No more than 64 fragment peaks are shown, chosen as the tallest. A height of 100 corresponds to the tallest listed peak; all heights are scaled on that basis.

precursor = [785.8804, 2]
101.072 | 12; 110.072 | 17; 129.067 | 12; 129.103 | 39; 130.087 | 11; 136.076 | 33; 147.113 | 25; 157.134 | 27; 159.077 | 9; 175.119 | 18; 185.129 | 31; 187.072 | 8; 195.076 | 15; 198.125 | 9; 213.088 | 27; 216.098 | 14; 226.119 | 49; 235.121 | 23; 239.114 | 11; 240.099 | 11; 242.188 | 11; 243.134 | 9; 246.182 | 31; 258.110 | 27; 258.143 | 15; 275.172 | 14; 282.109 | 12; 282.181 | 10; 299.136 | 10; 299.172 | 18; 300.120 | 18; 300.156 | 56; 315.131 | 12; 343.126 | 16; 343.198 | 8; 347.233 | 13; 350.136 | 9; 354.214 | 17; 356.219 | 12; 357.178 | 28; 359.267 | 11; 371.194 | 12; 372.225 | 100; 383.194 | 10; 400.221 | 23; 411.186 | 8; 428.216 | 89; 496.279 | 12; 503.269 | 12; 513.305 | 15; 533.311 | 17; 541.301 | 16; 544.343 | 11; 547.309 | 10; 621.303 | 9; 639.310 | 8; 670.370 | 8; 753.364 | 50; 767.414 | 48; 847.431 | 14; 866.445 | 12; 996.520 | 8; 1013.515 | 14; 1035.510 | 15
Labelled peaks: y(6) (767.414), y(1)-H2O (129.103), b(2)-H2O (213.088), y(1) (147.113), b(3)-H2O (300.120), y(4) (533.311), Imm-H (110.072), y(3) (347.233), Imm-Q (101.072), y(2)-H2O (242.188), y(1)-NH3 (130.087), y(5) (670.370), y(8) (996.520)
Peptide call: [Acetyl]-STSQETQPHWSLK, good, 90%
Molecular formula: C68H103N19O24; Monoisotopic mass: 1569.7423 Da; Intensity explained: 20%; Bond coverage: 6 of 12; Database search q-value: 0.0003; Taxon: Neurospora crassa; Observed mass: 1569.746 Da; Residues the ladder does not order: S1-E5, T6-Q7, S11-L12

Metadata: The sample was taken from Neurospora crassa. Conditions of this sample: strain: FGSC 2489; genotype: wild type; medium: Vogel's salts, pre-grown on 2% sucrose; treatment: D-xylose; dose: 2 mM; time: 2 minute. The proteins underwent trypsin digestion. The spectra were recorded on Q Exactive.